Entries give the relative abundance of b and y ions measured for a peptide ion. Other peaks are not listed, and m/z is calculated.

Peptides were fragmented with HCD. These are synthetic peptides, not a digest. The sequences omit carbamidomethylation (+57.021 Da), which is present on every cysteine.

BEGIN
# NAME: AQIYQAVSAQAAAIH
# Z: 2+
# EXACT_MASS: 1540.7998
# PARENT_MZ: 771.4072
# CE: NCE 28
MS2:
156.077: 160 = y1
200.103: 999 = b2
269.161: 70 = y2
313.187: 480 = b3
340.198: 120 = y3
411.235: 80 = y4
476.250: 140 = b4
482.272: 90 = y5
533.786: 20 = y11++
604.309: 60 = b5
610.331: 60 = y6
615.317: 20 = y12++
675.346: 110 = b6
681.368: 120 = y7
768.400: 380 = y8
774.414: 50 = b7
861.446: 20 = b8
867.468: 270 = y9
932.484: 10 = b9
938.505: 310 = y10
1066.564: 140 = y11
1229.627: 230 = y12
1342.711: 70 = y13
END

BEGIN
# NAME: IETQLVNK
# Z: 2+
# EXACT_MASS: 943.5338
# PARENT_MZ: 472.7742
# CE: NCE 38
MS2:
147.113: 999 = y1
243.134: 210 = b2
261.156: 470 = y2
360.224: 250 = y3
473.308: 140 = y4
601.367: 30 = y5
702.414: 130 = y6
831.457: 60 = y7
END

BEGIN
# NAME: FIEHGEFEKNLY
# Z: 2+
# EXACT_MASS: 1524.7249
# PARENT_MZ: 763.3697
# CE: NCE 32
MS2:
182.081: 280 = y1
261.160: 370 = b2
295.165: 300 = y2
390.202: 140 = b3
527.261: 370 = b4
537.303: 140 = y4
559.269: 140 = b9++
568.772: 220 = y9++
584.283: 160 = b5
616.291: 999 = b10++
672.833: 340 = b11++
713.325: 340 = b6
860.394: 410 = b7
989.436: 859 = b8
999.478: 160 = y8
1117.531: 569 = b9
1136.537: 160 = y9
1231.574: 170 = b10
1265.580: 150 = y10
END

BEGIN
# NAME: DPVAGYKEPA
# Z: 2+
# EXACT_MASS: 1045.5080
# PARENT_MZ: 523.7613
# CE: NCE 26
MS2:
187.108: 779 = y2
213.087: 340 = b2
312.155: 919 = b3
316.150: 70 = y3
383.193: 769 = b4
417.721: 130 = y8++
430.711: 30 = b8++
440.214: 120 = b5
444.245: 110 = y4
466.248: 200 = y9++
479.237: 210 = b9++
603.277: 90 = b6
607.309: 140 = y5
664.330: 929 = y6
731.372: 50 = b7
735.367: 999 = y7
834.436: 170 = y8
860.415: 500 = b8
END

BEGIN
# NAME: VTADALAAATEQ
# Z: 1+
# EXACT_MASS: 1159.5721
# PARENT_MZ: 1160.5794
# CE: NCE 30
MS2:
147.076: 344 = y1
201.123: 140 = b2
272.160: 118 = b3
276.119: 97 = y2
377.167: 247 = y3
387.187: 269 = b4
448.204: 204 = y4
458.225: 569 = b5
519.241: 172 = y5
571.309: 601 = b6
590.278: 215 = y6
642.346: 967 = b7
713.383: 999 = b8
784.420: 247 = b9
END

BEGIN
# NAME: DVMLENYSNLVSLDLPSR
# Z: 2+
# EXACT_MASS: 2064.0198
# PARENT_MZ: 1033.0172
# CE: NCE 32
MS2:
175.119: 160 = y1
215.103: 619 = b2
262.151: 40 = y2
346.143: 629 = b3
359.204: 959 = y3
459.227: 190 = b4
472.288: 999 = y4
587.315: 420 = y5
700.399: 190 = y6
702.313: 40 = b6
787.431: 999 = y7
865.376: 140 = b7
886.499: 500 = y8
999.583: 180 = y9
1066.451: 20 = b9
1113.626: 230 = y10
1179.535: 140 = b10
1200.658: 729 = y11
1363.722: 250 = y12
1477.765: 450 = y13
1606.807: 330 = y14
1719.891: 50 = y15
END

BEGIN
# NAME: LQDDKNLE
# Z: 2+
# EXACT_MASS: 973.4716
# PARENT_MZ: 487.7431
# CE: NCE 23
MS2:
148.060: 220 = y1
242.150: 440 = b2
261.145: 60 = y2
357.177: 40 = b3
375.187: 20 = y3
414.217: 70 = b7++
431.201: 180 = y7++
472.204: 20 = b4
600.299: 30 = b5
618.309: 70 = y5
714.342: 140 = b6
733.336: 999 = y6
827.426: 200 = b7
861.395: 130 = y7
END

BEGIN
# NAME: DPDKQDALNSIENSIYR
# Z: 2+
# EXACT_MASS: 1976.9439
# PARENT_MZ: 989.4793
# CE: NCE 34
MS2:
175.119: 320 = y1
213.087: 340 = b2
328.114: 310 = b3
338.182: 160 = y2
456.209: 220 = b4
584.267: 340 = b5
652.341: 270 = y5
699.294: 80 = b6
781.384: 240 = y6
825.926: 290 = y14++
883.416: 150 = b8
894.468: 250 = y7
931.966: 500 = y16++
981.500: 599 = y8
1095.543: 819 = y9
1208.627: 639 = y10
1279.664: 639 = y11
1394.691: 999 = y12
1522.750: 649 = y13
1650.845: 70 = y14
END

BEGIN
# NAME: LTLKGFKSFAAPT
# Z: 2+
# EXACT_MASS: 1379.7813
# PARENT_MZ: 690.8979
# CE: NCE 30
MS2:
120.066: 20 = y1
215.139: 80 = b2
217.118: 999 = y2
288.155: 90 = y3
513.340: 20 = b5
527.290: 20 = y10++
547.324: 10 = b10++
582.842: 30 = b11++
583.832: 20 = y11++
631.369: 40 = b12++
634.356: 20 = y12++
660.408: 50 = b6
721.388: 10 = y7
788.503: 20 = b7
868.456: 10 = y8
925.478: 60 = y9
1022.603: 20 = b9
1053.573: 30 = y10
1093.641: 60 = b10
1164.678: 320 = b11
1166.657: 10 = y11
END

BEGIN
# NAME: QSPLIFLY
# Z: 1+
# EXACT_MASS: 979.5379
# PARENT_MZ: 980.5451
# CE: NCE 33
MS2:
216.098: 852 = b2
295.165: 382 = y2
313.151: 823 = b3
426.235: 999 = b4
442.234: 558 = y3
539.319: 705 = b5
555.318: 999 = y4
686.387: 735 = b6
END

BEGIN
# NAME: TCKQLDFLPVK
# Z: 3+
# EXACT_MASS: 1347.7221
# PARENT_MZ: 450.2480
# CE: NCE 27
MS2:
147.113: 250 = y1
172.121: 50 = y3++
228.663: 20 = y4++
246.181: 70 = y2
259.623: 20 = b4++
262.086: 120 = b2
316.165: 40 = b5++
343.234: 999 = y3
373.679: 210 = b6++
390.181: 50 = b3
447.213: 90 = b7++
456.318: 230 = y4
503.755: 50 = b8++
518.239: 150 = b4
544.329: 250 = y9++
552.281: 20 = b9++
603.386: 280 = y5
624.344: 300 = y10++
631.323: 30 = b5
718.413: 210 = y6
746.350: 70 = b6
831.497: 50 = y7
893.419: 80 = b7
959.556: 40 = y8
1006.503: 30 = b8
END

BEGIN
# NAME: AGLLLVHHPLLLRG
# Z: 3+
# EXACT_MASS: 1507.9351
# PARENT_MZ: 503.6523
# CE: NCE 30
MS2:
129.066: 70 = b2
232.140: 10 = y2
242.150: 500 = b3
334.726: 250 = y6++
345.224: 30 = y3
355.234: 140 = b4
403.256: 270 = y7++
458.309: 130 = y4
468.318: 40 = b5
471.785: 579 = y8++
521.319: 420 = y9++
567.386: 10 = b6
571.393: 100 = y5
577.861: 999 = y10++
634.404: 969 = y11++
668.445: 939 = y6
690.946: 150 = y12++
704.445: 30 = b7
719.456: 240 = y13++
805.504: 400 = y7
841.504: 50 = b8
942.563: 110 = y8
1041.632: 30 = y9
END

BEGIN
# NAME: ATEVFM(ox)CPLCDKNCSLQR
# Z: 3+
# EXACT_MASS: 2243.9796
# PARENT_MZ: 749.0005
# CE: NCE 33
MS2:
173.092: 350 = b2
175.119: 250 = y1
302.135: 300 = b3
303.178: 80 = y2
401.203: 100 = b4
416.262: 60 = y3
453.235: 40 = y7++
503.294: 130 = y4
590.763: 240 = y9++
647.306: 180 = y10++
663.324: 220 = y5
695.832: 999 = y11++
775.847: 769 = y12++
777.367: 400 = y6
849.365: 390 = y13++
905.462: 400 = y7
922.899: 490 = y14++
972.433: 210 = y15++
1020.489: 300 = y8
1036.955: 70 = y16++
1180.520: 470 = y9
1293.604: 140 = y10
1390.657: 789 = y11
1550.687: 150 = y12
1697.723: 40 = y13
END